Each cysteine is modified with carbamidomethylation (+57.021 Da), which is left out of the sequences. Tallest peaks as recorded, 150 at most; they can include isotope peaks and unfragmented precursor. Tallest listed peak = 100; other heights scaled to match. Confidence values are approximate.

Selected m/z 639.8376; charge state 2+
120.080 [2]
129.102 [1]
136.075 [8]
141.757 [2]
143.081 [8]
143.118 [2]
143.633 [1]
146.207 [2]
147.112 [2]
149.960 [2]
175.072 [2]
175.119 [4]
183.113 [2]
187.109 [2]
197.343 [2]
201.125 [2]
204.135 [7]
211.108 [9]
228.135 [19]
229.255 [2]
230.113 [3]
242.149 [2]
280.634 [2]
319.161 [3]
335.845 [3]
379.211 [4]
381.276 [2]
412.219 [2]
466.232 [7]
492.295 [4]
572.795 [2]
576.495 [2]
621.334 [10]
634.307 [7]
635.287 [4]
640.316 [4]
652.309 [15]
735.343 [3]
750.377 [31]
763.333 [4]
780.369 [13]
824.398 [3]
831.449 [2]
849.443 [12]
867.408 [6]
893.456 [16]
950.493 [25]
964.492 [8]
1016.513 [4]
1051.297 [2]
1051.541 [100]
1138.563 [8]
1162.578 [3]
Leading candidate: VQTTVQ[Deamidated]EIFGR (0.99)
PTMs: deamidation on Q6 | Molecular formula: C56H91N15O19 | Theoretical neutral mass: 1277.6616 Da | Precursor error: -0.7 ppm | Intensity explained: 59% | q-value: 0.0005 | Source protein: Heat shock 70 kDa protein cognate 5 (LOC113505692, A0A7E5WTY1) | Location: 402-412
Ions assigned:
1051.541  y9
750.377  y6
950.493  y8
228.135  b2
849.443  y7
621.334  y5
211.108  b2-17
492.295  y4
379.211  y3
175.119  y1
1162.578  y10-17
230.113  int. QT
201.125  int. TV
120.080  immonium F
412.219  b4-18
183.113  int. TV-18

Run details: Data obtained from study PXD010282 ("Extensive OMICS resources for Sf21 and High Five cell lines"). The study's record names Spodoptera frugiperda and Trichoplusia ni. Sample conditions: strain: High Five; material: cells; extract: tryptic peptides, high pH reversed-phase prefractionated; method: MaxQuant Andromeda peak list, HCD FTMS. The peptides result from digestion with trypsin. Fragment peaks have been charge-reduced to 1+ wherever their charge could be determined.